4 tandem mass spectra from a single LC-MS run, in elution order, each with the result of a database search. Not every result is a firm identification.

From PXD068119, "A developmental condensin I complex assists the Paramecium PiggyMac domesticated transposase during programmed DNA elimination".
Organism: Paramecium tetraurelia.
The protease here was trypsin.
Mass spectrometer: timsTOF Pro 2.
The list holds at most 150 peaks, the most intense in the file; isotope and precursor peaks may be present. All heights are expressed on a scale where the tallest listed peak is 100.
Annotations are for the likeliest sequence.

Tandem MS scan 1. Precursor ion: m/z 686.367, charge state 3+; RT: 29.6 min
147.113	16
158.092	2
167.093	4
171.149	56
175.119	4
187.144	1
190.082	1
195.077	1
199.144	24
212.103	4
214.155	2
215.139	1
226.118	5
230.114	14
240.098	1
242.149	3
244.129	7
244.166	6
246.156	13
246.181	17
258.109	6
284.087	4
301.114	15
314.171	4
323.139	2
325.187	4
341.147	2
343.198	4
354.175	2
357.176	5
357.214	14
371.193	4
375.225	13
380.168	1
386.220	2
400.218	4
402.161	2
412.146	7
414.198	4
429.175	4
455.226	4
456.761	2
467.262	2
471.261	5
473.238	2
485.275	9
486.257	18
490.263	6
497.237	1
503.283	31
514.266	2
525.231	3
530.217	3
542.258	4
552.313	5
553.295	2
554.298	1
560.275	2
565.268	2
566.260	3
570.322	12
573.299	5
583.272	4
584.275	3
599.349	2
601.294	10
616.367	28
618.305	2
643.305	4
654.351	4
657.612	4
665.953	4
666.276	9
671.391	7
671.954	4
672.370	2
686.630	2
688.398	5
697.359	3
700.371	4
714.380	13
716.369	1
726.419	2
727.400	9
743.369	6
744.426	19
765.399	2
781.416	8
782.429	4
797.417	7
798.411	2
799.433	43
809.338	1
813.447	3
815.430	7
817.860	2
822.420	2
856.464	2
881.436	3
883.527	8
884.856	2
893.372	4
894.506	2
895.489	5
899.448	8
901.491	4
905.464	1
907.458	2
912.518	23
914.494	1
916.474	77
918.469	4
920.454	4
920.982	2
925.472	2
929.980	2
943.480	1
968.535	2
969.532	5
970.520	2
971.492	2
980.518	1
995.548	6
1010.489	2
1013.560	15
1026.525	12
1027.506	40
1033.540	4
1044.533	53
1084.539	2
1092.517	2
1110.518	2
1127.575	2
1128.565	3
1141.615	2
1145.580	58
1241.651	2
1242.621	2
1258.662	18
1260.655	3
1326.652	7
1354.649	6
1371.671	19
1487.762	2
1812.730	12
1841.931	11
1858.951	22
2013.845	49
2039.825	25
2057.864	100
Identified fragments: 916.474 (y7), 1145.580 (y9), 171.149 (a2), 1044.533 (y8), 799.433 (b7), 1027.506 (y8-NH3), 503.283 (y4), 616.367 (y5), 199.144 (b2), 912.518 (b8), 1858.951 (y15), 744.426 (y6), 1258.662 (y10), 486.257 (y4-NH3), 246.181 (y2), 147.113 (y1), 1013.560 (b9), 301.114 (int QD[Carbamidomethyl]), 357.214 (y3-H2O), 230.114 (int QT), 375.225 (y3), 1026.525 (y8-H2O), 570.322 (b5), 1841.931 (y15-NH3), 727.400 (y6-NH3), 485.275 (y4-H2O), 899.448 (y7-NH3), 781.416 (b7-H2O), 244.129 (int DK), 995.548 (b9-H2O), 258.109 (int QE), 895.489 (b8-NH3), 357.176 (int QEV), 552.313 (b5-H2O), 573.299 (y9++), 400.218 (b7++), 343.198 (int VDK), 654.351 (b6-NH3), 314.171 (b3), 414.198 (int D[Carbamidomethyl]QI), 429.175 (int QD[Carbamidomethyl]Q), 542.258 (int QD[Carbamidomethyl]QI), 371.193 (int IQE), 212.103 (int QT-H2O), 242.149 (int QL), 530.217 (int TQD[Carbamidomethyl]Q), 1127.575 (y9-H2O), 1487.762 (y12), 553.295 (b5-NH3), 894.506 (b8-H2O), 920.982 (y15-H2O++), 929.980 (y15++), 456.761 (b8++), 726.419 (y6-H2O), 402.161 (int TQD[Carbamidomethyl]), 1141.615 (b10), 473.238 (int DKQT), 214.155 (int QL-CO), 240.098 (int QE-H2O), 187.144 (int LT-CO), 215.139 (int LT), 554.298 (b5-NH3 isotope)
Peptide: VVDKQTQLTQD[Carbamidomethyl]QIQEVK 90%

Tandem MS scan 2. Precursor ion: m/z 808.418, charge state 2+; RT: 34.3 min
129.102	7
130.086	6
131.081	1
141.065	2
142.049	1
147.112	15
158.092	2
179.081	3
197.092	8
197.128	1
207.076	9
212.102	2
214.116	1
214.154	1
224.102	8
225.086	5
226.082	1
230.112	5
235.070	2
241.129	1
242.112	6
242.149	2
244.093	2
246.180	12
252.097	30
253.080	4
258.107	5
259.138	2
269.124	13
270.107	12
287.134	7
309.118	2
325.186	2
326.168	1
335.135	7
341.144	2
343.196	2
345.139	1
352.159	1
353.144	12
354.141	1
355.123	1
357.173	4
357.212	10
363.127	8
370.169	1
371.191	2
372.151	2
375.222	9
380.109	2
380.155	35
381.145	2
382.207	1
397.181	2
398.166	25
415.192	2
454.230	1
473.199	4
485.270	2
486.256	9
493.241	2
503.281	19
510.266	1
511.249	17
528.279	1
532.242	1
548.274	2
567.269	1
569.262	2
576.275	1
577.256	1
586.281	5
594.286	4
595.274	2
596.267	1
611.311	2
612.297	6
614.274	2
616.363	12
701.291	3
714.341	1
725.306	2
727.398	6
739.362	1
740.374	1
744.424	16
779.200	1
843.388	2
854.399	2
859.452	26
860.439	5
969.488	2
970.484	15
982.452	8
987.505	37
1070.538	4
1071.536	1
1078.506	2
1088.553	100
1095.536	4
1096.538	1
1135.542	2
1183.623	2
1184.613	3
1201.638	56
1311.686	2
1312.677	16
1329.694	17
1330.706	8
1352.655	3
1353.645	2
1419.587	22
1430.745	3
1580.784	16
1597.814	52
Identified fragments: 1088.553 (y9), 1201.638 (y10), 987.505 (y8), 859.452 (y7), 398.166 (b3-NH3), 503.281 (y4), 511.249 (b4-NH3), 1329.694 (y11), 1312.677 (y11-NH3), 744.424 (y6), 970.484 (y8-NH3), 147.112 (y1), 269.124 (b2-H2O), 246.180 (y2), 616.363 (y5), 270.107 (b2-NH3), 357.212 (y3-H2O), 486.256 (y4-NH3), 375.222 (y3), 1330.706 (y11 isotope), 982.452 (b8-H2O), 129.102 (y1-H2O), 287.134 (b2), 130.086 (y1-NH3), 727.398 (y6-NH3), 612.297 (b5-NH3), 230.112 (int TQ), 258.107 (int QE), 1070.538 (y9-H2O), 473.199 (int TQDQ), 1095.536 (b9-H2O), 357.173 (int DQI), 1184.613 (y10-NH3), 1430.745 (y12), 1183.623 (y10-H2O), 854.399 (b7-H2O), 969.488 (y8-H2O), 1311.686 (y11-H2O), 372.151 (int QDQ), 485.270 (y4-H2O), 343.196 (int TQL), 397.181 (b3-H2O), 212.102 (int TQ-H2O), 242.149 (int QL), 325.186 (int TQL-H2O), 611.311 (b5-H2O), 371.191 (int IQE), 158.092 (a1), 244.093 (int QD), 415.192 (b3), 259.138 (a2), 510.266 (b4-H2O), 345.139 (int TQD), 528.279 (b4), 214.154 (int QL-CO), 1096.538 (b9-H2O isotope), 1071.536 (y9-H2O isotope)
Peptide: [Carbamidomethyl]-QTQLTQDQIQEVK 40%

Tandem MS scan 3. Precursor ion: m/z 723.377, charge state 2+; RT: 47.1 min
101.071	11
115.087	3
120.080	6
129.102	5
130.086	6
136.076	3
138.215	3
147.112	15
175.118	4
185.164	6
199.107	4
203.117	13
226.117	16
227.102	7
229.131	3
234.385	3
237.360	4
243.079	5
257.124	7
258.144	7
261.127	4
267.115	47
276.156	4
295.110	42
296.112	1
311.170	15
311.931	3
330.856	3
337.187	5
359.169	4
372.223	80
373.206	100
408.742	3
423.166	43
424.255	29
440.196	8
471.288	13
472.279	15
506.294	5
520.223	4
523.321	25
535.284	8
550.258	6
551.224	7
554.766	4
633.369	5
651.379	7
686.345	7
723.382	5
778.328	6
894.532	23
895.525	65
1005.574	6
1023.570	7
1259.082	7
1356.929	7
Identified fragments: 373.206 (y3), 895.525 (y8), 267.115 (a2), 423.166 (b3), 295.110 (b2), 424.255 (int PNVL), 523.321 (int PNVLV), 226.117 (int QP), 311.170 (int PNV), 472.279 (y4), 147.112 (y1), 101.071 (Imm-Q), 227.102 (int PQ[Deamidated]), 551.224 (b4), 257.124 (int QQ), 1023.570 (y9), 258.144 (y2-H2O), 120.080 (Imm-F), 130.086 (y1-NH3), 129.102 (y1-H2O), 276.156 (y2), 199.107 (int PQ[Deamidated]-CO), 359.169 (b3-CH4SO), 229.131 (int QQ-CO), 296.112 (b2 isotope)
Peptide: M[Oxidation]FQQPNVLVPQ[Deamidated]K 80%; M[Oxidation]FQQPN[Deamidated]VLVPQK 15%

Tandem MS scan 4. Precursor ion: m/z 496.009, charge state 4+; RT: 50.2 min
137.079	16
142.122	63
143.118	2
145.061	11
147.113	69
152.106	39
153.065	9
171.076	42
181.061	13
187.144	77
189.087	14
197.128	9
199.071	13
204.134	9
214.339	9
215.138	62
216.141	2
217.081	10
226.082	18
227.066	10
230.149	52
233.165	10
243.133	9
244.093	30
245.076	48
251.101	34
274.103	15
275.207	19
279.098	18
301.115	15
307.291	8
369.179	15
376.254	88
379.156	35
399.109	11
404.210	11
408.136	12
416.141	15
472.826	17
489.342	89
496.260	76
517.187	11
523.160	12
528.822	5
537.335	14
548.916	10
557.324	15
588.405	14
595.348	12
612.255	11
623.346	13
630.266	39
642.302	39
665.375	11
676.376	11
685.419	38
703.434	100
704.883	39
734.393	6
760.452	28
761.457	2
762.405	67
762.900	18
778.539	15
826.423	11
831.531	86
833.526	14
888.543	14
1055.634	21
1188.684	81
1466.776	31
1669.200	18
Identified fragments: 703.434 (y6), 489.342 (y4), 376.254 (y3), 831.531 (y7), 1188.684 (y10), 187.144 (a2), 147.113 (y1), 762.405 (y12++), 215.138 (b2), 230.149 (int TK), 245.076 (int DE), 630.266 (b5), 685.419 (y6-H2O), 251.101 (int YD-CO), 244.093 (int DQ), 1055.634 (y9-H2O), 275.207 (y2), 762.900 (y12++ isotope), 279.098 (int YD), 416.141 (int DQD[Carbamidomethyl]), 301.115 (int QD[Carbamidomethyl]), 588.405 (y5), 189.087 (int TD-CO), 537.335 (y9++), 199.071 (int TD-H2O), 408.136 (int YDE), 676.376 (y11++), 517.187 (int TDQD[Carbamidomethyl]), 612.255 (b5-H2O), 826.423 (y13++), 227.066 (int DE-H2O), 217.081 (int TD), 197.128 (b2-H2O), 243.133 (int EI), 528.822 (y9-NH3++), 216.141 (b2 isotope)
Peptide: LTDQD[Carbamidomethyl]YDEIKDVLTKK 40%; LTD[Carbamidomethyl]QDYDEIKDVLTKK 20%; LTDQDYD[Carbamidomethyl]EIKDVLTKK 15%